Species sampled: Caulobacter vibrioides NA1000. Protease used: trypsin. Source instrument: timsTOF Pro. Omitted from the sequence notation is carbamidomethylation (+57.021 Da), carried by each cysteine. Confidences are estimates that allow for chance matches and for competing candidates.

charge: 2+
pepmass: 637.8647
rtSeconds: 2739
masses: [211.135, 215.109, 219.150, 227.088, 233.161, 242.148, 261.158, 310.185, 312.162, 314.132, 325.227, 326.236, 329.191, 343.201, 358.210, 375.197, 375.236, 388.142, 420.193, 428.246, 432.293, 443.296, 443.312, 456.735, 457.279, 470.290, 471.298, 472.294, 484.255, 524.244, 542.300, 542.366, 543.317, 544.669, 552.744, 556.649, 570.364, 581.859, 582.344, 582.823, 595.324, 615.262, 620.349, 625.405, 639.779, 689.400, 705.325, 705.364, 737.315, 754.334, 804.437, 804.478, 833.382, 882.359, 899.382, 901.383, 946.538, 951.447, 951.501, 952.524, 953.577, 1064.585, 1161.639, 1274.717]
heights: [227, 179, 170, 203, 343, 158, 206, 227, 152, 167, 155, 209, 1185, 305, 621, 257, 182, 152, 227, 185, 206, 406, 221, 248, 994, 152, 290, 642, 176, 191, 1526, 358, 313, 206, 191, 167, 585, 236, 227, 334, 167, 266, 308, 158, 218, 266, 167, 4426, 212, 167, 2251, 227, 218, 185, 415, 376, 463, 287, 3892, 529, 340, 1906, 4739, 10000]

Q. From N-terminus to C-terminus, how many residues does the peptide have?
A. Its length is 11 residues.

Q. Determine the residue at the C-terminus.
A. R = arginine.

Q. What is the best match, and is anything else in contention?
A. LPIFVYNVPGR [high, 99%]

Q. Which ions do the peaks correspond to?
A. 261.158 internal-IF | 312.162 y_3-NH3 | 329.191 y_3 | 358.210 internal-PIF | 457.279 internal-PIFV | 471.298 b_4 | 542.300 y_5 | 542.366 a_5 | 570.364 b_5 | 705.364 y_6 | 804.437 y_7 | 946.538 b_8 | 951.501 y_8 | 1064.585 y_9 | 1161.639 y_10 | 1274.717 p

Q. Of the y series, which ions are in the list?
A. y3, y5, y6, y7, y8, y9 and y10.

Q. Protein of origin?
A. 4-hydroxy-tetrahydrodipicolinate synthase (dapA, Q9A900), residues 131 to 141.